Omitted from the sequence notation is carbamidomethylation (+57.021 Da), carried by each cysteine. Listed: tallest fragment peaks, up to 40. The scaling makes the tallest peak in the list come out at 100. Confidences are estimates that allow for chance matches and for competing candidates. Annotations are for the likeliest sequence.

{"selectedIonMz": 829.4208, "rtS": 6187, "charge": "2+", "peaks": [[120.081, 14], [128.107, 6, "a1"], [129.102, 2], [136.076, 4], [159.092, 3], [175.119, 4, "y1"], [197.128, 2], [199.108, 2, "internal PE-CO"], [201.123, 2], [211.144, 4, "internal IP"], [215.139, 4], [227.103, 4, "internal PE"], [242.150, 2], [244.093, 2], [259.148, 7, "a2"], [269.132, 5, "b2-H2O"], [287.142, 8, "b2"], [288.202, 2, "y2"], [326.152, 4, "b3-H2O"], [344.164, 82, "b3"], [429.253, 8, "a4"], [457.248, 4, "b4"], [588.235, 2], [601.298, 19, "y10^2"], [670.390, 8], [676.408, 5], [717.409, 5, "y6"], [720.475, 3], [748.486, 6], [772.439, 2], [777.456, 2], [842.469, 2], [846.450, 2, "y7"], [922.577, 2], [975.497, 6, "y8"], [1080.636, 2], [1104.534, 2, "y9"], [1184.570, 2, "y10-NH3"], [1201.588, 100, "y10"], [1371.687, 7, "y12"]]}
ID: [+42.0106]-IMGIPEEEQMGLLR
Estimated probability: 99%
Chemical formula: C71H120N18O23S2; Error: +3.3 ppm; Share of listed intensity explained: 81%; Backbone bonds with an ion: 9 of 13; Stretches of unproven order: I1-M2, Q9-L12

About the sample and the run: The sample was prepared from Homo sapiens. Experimental condition: strain: A549; material: cells; treatment: TNF-alpha; extract: FLAG-TNF receptor complex pull-down, in-gel digestion; method: SILAC labelling; fraction: 1. Enzyme used for proteolysis: trypsin. These are HCD spectra.